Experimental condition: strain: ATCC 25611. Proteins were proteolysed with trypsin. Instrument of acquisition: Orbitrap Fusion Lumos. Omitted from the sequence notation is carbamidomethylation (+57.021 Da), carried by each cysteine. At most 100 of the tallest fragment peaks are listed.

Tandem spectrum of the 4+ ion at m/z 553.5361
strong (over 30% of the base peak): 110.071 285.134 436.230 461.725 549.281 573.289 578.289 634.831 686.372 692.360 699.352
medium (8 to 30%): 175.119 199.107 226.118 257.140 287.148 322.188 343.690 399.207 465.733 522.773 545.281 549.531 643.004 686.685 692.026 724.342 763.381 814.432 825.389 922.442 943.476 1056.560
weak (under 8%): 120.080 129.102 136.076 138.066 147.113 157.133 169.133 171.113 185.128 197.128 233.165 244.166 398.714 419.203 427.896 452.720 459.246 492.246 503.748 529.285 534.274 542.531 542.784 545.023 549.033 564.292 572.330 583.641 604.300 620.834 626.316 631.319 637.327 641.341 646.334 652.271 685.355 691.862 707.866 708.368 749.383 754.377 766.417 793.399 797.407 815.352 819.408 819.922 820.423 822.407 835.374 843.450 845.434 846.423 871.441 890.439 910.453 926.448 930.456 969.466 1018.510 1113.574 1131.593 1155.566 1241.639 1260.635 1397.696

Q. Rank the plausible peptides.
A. HFYRPQTPQLEQLHNFR, probability 99%

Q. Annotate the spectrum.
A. 175.119 y1, 322.188 y2, 436.230 y3, 573.289 y4, 287.148 y4^2, 686.372 y5, 343.690 y5^2, 814.432 y6, 943.476 y7, 1056.560 y8, 641.341 y10^2, 427.896 y10^3, 691.862 y11^2, 643.004 y15^3, 692.026 y16^3, 285.134 b2, 604.300 b4, 930.456 b7, 465.733 b7^2, 1155.566 b9, 578.289 b9^2, 634.831 b10^2, 1397.696 b11, 699.352 b11^2, 763.381 b12^2, 819.922 b13^2, 419.203 y3-NH3, 797.407 y6-NH3, 399.207 y6-NH3^2, 926.448 y7-NH3, 626.316 b10-NH3^2, 754.377 b12-H2O^2, 257.140 a2, 549.033 precursor-H2O^4, 549.281 precursor-NH3^4, 171.113 TP-CO internal, 199.107 TP internal, 226.118 PQ internal, 545.281 YRPQ internal, 564.292 FYRP internal, 110.071 immonium H, 120.080 immonium F, 136.076 immonium Y, 549.531 precursor-NH3^4 M+1, 692.360 y16^3 M+1, 820.423 b13^2 M+1

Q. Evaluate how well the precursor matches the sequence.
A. The expected m/z is 553.5356, making the error +0.9 ppm.